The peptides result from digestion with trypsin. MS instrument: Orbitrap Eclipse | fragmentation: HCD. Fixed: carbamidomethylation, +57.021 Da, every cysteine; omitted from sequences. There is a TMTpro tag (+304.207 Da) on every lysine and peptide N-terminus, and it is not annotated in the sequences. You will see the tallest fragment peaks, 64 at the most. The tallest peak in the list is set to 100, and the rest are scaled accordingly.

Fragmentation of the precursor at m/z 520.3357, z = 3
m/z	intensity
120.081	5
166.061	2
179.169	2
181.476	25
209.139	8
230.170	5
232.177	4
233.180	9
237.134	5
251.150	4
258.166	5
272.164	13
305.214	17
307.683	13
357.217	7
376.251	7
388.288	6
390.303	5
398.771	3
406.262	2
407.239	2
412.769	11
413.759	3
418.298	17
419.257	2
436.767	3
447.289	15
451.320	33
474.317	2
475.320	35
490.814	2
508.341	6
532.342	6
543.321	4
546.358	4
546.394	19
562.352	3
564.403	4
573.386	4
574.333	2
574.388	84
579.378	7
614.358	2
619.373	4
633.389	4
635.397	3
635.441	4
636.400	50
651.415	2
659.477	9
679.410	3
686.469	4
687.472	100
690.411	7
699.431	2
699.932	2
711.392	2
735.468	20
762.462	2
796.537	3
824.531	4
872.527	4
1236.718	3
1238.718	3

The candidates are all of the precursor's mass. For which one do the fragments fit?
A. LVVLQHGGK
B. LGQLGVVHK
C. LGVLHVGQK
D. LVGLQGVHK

LGVLHVGQK (C). For the b and y ions, the match counts are 3 for A, 3 for B, 13 for C and 6 for D.

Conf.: 0.99
Fragment annotation: int(HV-CO) = 209.139; int(HV) = 237.134; int(LH) = 251.150; whole tag = 305.214; a1 = 390.303; int(GVLH) = 407.239; b5(2+) = 412.769; b1 = 418.298; y5(2+) = 436.767; y1 = 451.320; b2 = 475.320; b7(2+) = 490.814; a3 = 546.394; y2-NH3 = 562.352; b3 = 574.388; y2 = 579.378; y3-NH3 = 619.373; y3 = 636.400; a4 = 659.477; b4 = 687.472; y4 = 735.468; a5 = 796.537; b5 = 824.531; y5 = 872.527